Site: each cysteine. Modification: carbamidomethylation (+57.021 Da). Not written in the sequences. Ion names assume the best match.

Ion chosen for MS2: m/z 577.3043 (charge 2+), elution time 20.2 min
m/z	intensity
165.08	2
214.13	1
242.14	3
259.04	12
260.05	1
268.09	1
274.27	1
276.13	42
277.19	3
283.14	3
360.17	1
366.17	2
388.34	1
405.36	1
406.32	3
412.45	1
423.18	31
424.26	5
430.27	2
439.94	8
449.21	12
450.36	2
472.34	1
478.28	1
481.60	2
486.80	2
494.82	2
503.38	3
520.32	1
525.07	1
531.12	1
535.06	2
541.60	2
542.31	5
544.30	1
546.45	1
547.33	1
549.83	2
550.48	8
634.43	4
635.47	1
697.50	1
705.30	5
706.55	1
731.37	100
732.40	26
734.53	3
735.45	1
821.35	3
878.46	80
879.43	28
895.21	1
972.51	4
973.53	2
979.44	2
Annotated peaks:
449.21 y4
634.43 y6
731.37 y7
366.17 y7²⁺
878.46 y8
439.94 y8²⁺
276.13 b2
423.18 b3
705.30 b6
430.27 b8²⁺
972.51 b9
486.80 b9²⁺
259.04 b2-NH3
424.26 b3 M+1
450.36 y4 M+1
635.47 y6 M+1
732.40 y7 M+1
879.43 y8 M+1
973.53 b9 M+1
Hits:
  FQFPGKPGIY (prob. 99%)
Elemental formula: C58H80N12O13 | Mass error: -2.4 ppm | Explained intensity: 84% | Backbone bonds with an ion: 6 of 9 | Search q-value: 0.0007 | Organism: Homo sapiens | Measured neutral mass: 1152.594 Da | Termini: one end was not made by the enzyme | Order taken from the database: F1-Q2, G5-K6, P7-G8

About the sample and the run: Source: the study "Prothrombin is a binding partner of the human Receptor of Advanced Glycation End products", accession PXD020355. The sample was sourced from Homo sapiens. Sample conditions: material: plasma; extract: pull-down eluate, SDS-PAGE gel band, trypsin and chymotrypsin in-gel digest; fraction: gel spot 60. The protease used was trypsin. The measurements used LTQ Orbitrap as the mass spectrometer and CID for fragmentation. MS2 resolution: low (0.5 m/z tolerance).